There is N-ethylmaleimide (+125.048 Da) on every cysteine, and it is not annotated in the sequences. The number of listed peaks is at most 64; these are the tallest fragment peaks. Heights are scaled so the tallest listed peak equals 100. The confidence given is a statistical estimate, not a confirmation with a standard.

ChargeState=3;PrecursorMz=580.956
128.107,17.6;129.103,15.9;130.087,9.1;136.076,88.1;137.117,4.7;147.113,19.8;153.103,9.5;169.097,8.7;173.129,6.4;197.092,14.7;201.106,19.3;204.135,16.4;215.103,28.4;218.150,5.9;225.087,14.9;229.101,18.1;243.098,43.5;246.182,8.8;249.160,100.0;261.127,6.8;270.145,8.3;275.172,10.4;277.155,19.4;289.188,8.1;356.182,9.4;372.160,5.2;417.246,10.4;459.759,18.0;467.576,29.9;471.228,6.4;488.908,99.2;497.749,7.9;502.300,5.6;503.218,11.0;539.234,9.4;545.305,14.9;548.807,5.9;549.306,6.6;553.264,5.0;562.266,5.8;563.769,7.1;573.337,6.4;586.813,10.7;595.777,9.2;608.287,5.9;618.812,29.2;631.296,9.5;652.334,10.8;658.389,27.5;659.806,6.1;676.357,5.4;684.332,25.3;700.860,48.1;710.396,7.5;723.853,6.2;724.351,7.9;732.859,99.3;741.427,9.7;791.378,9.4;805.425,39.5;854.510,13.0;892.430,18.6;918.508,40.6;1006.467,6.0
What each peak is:
147.113  y1
204.135  y2
275.172  y3
502.300  y5
573.337  y6
710.396  y7
497.749  y9^2
562.266  y10^2
618.812  y11^2
684.332  y12^2
732.859  y13^2
488.908  y13^3
277.155  b2
129.103  y1-H2O
130.087  y1-NH3
553.264  y10-H2O^2
586.813  y11-CH4SO^2
652.334  y12-CH4SO^2
700.860  y13-CH4SO^2
723.853  y13-H2O^2
724.351  y13-NH3^2
249.160  a2
471.228  internal PMIE
608.287  internal PMIEH
136.076  Imm-Y
Putative IDs:
#1 LYPMIEHM[Oxidation]HANLAGK - 0.99
Chemical formula: C77H121N21O21S2
Share of listed intensity explained: 55%
Cleavages seen: 11 of 14
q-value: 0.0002

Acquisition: The origin of the sample is Drosophila melanogaster. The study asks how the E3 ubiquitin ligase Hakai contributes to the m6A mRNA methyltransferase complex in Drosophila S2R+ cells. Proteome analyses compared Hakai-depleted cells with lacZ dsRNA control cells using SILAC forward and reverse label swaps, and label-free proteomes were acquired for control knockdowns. The proteins had been digested by trypsin. Instrument: Q Exactive Plus; fragmentation: HCD.